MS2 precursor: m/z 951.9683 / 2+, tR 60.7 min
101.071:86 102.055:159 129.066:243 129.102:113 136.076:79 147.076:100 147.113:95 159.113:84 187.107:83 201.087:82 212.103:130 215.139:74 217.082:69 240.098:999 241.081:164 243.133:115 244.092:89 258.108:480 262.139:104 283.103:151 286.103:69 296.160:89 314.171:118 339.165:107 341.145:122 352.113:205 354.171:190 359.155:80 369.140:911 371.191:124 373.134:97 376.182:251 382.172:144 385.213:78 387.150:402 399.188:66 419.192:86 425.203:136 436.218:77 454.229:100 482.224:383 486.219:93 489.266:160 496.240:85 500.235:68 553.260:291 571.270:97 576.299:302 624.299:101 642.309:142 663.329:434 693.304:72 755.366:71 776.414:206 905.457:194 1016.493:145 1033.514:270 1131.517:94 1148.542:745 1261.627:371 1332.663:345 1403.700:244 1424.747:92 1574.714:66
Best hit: EQELAALN[Deamidated]QELSSLNDK [99%]
Calculated monoisotopic mass: 1901.9218 Da | Explained intensity: 77% | Neutral mass: 1901.922 Da
Peaks accounted for:
m/z 101.071: immonium Q
m/z 102.055: a1
m/z 129.102: y1-H2O
m/z 147.113: y1
m/z 215.139: int(EL-CO)
m/z 240.098: b2-H2O
m/z 241.081: b2-NH3
m/z 243.133: int(EL)
m/z 244.092: int(N[Deamidated]Q)
m/z 258.108: b2
m/z 262.139: y2
m/z 296.160: int(ELA-H2O)
m/z 314.171: int(ELA)
m/z 359.155: a3
m/z 369.140: b3-H2O
m/z 371.191: int(QEL)
m/z 373.134: int(N[Deamidated]QE)
m/z 376.182: y3
m/z 387.150: b3
m/z 482.224: b4-H2O
m/z 486.219: int(LN[Deamidated]QE)
m/z 489.266: y4
m/z 500.235: b4
m/z 553.260: b5-H2O
m/z 571.270: b5
m/z 576.299: y5
m/z 624.299: b6-H2O
m/z 642.309: b6
m/z 663.329: y6
m/z 776.414: y7
m/z 905.457: y8
m/z 1016.493: y9-NH3
m/z 1033.514: y9
m/z 1131.517: y10-NH3
m/z 1148.542: y10
m/z 1261.627: y11
m/z 1332.663: y12
m/z 1403.700: y13

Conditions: Sample origin: Drosophila melanogaster. For digestion, trypsin was used. Run on Q Exactive, fragmented with HCD.